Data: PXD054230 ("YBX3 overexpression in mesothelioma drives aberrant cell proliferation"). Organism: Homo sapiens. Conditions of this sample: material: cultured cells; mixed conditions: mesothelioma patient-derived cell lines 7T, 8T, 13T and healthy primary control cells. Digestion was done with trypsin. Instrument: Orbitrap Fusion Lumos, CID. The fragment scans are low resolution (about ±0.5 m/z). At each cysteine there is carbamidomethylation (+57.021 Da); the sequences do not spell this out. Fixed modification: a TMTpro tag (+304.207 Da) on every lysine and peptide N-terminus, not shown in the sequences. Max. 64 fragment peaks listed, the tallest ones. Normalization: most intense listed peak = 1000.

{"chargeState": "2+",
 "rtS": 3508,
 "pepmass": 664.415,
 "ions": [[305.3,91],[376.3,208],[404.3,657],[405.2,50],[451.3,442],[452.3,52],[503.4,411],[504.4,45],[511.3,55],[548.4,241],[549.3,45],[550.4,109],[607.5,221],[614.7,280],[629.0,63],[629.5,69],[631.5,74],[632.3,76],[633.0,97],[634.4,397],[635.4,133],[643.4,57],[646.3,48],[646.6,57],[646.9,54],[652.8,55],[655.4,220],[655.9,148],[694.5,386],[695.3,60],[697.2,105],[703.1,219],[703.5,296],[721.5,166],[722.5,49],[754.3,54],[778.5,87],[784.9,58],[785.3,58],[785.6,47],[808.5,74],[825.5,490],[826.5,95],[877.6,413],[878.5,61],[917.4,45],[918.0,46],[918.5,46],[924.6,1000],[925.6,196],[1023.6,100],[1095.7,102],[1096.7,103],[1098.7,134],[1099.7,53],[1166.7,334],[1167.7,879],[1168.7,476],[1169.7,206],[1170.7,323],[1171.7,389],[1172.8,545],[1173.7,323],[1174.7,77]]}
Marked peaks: 451.3 -> y1, 550.4 -> y2, 607.5 -> y3, 694.5 -> y4, 825.5 -> y5, 924.6 -> y6, 404.3 -> b1, 503.4 -> b2, 634.4 -> b3, 721.5 -> b4, 778.5 -> b5, 877.6 -> b6, 808.5 -> y5-NH3, 703.5 -> b4-H2O, 376.3 -> a1, 655.4 -> parent-H2O^2, 405.2 -> b1 iso1, 452.3 -> y1 iso1, 504.4 -> b2 iso1, 635.4 -> b3 iso1, 695.3 -> y4 iso1, 722.5 -> b4 iso1, 826.5 -> y5 iso1, 878.5 -> b6 iso1, 925.6 -> y6 iso1
Proposed peptide: VVMSGVK (high, 99%)
Mods: only the fixed ones; Chemical formula: C47[13C]14H108N10[15N]4O15S; Species: Homo sapiens; Stretches of unproven order: none